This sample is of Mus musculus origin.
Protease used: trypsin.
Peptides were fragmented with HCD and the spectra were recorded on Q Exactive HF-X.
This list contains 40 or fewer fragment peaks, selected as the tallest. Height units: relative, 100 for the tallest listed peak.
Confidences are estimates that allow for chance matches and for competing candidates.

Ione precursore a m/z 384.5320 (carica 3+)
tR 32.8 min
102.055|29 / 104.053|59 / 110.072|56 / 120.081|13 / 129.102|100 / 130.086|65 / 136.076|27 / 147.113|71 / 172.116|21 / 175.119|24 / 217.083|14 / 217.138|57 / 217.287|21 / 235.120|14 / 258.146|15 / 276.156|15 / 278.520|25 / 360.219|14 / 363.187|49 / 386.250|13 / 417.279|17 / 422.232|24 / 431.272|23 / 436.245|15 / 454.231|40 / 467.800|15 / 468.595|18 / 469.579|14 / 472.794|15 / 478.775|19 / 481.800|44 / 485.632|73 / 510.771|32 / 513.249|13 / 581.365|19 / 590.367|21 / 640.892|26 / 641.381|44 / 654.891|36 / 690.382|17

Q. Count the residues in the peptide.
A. Length: 9 residues.

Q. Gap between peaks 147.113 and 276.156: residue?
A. gap=129.043; residue=glutamate (E); residue mass=129.043

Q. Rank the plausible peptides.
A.
1. MIM(+15.99)QDKLEK: 0.99

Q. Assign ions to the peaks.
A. 102.055 [imm(E)] | 104.053 [imm(M)] | 129.102 [y1-H2O] | 130.086 [y1-NH3] | 147.113 [y1] | 217.138 [a2] | 258.146 [y2-H2O] | 276.156 [y2] | 422.232 [y7-CH4SO 2+] | 454.231 [y7 2+] | 478.775 [y8-CH4SO 2+] | 510.771 [y8 2+]

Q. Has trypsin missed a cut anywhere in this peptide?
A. Yes, 1; the enzyme did not cut after K6.

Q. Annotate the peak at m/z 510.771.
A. The ion y8 2+ accounts for m/z 510.771: the last 8 residues (IMQDKLEK), charge 2+.

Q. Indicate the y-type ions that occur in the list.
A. y1, y2, y7 and y8.